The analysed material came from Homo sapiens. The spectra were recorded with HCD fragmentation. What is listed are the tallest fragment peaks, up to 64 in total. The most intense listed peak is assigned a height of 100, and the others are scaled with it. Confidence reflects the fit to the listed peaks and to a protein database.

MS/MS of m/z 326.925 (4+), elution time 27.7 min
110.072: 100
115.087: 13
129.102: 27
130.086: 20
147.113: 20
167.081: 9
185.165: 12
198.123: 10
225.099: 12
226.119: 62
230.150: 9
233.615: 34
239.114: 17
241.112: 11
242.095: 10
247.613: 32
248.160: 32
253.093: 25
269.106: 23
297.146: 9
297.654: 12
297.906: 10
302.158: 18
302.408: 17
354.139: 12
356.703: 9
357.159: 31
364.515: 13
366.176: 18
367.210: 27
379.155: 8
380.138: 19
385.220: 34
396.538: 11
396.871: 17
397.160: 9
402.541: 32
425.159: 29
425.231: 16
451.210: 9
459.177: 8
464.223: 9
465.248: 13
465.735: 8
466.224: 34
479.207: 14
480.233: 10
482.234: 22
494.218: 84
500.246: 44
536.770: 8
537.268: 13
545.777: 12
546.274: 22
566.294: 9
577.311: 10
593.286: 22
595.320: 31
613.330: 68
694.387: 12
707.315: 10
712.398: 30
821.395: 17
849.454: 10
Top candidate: VPQMHVIDHTK (confident)
Calculated mass: 1303.6707 Da | Intensity explained: 69% | Bond coverage: 8 of 10 | From protein: Glutamine amidotransferase-like class 1 domain-containing protein 3, mitochondrial (GATD3, P0DPI2) | Location: 84-94
Fragment assignments:
110.072: 100 immonium H
115.087: 13 ?
129.102: 27 y1-H2O
130.086: 20 y1-NH3
147.113: 20 y1
167.081: 9 ?
185.165: 12 ?
198.123: 10 int PQ-CO
225.099: 12 int DH-CO
226.119: 62 int PQ
230.150: 9 y2-H2O
233.615: 34 ?
239.114: 17 int HT
241.112: 11 int MH-CO
242.095: 10 ?
247.613: 32 ?
248.160: 32 y2
253.093: 25 int DH
269.106: 23 int MH
297.146: 9 b5^2
297.654: 12 ?
297.906: 10 ?
302.158: 18 y10^4
302.408: 17 y10^4 13C
354.139: 12 int DHT
356.703: 9 y6^2
357.159: 31 int PQM
364.515: 13 ?
366.176: 18 int IDH
367.210: 27 y3-H2O
379.155: 8 ?
380.138: 19 ?
385.220: 34 y3
396.538: 11 ?
396.871: 17 ?
397.160: 9 ?
402.541: 32 y10^3
425.159: 29 ?
425.231: 16 y7^2
451.210: 9 ?
459.177: 8 ?
464.223: 9 ?
465.248: 13 int HVID
465.735: 8 ?
466.224: 34 ?
479.207: 14 ?
480.233: 10 ?
482.234: 22 y4-H2O
494.218: 84 int PQMH
500.246: 44 y4
536.770: 8 ?
537.268: 13 ?
545.777: 12 y9-H2O^2
546.274: 22 ?
566.294: 9 ?
577.311: 10 ?
593.286: 22 b5
595.320: 31 y5-H2O
613.330: 68 y5
694.387: 12 y6-H2O
707.315: 10 ?
712.398: 30 y6
821.395: 17 ?
849.454: 10 y7